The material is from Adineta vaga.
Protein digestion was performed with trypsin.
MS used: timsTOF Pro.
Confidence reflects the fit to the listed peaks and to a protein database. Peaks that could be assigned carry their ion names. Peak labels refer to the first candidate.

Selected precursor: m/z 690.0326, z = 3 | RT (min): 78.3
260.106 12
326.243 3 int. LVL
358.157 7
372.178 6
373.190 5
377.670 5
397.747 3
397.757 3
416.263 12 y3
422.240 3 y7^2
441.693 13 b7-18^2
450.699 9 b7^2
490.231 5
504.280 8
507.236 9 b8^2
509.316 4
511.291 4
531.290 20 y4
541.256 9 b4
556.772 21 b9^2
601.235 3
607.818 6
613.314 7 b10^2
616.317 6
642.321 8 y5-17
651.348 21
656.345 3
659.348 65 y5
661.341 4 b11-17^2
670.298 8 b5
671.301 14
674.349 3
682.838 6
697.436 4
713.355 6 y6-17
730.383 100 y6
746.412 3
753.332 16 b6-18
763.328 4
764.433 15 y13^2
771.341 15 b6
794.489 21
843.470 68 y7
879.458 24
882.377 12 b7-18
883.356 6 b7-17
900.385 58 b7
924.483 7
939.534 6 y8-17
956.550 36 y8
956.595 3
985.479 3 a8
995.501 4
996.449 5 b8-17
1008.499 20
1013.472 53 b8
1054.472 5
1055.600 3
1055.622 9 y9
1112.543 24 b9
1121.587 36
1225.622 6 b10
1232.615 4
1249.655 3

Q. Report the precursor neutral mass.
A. Result 2067.076 Da; calc: (m/z − 1.00728) × 3.

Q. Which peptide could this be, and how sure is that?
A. HQQFETELVLLAQDIQR (0.99)
Probable second peptide in the scan: MQIEDIFTVER, 2+, precursor 690.85. Ions: b2 260.11, b3 373.19, y4 504.28, y5 651.35, y7 879.46, y8 1008.50, y9 1121.59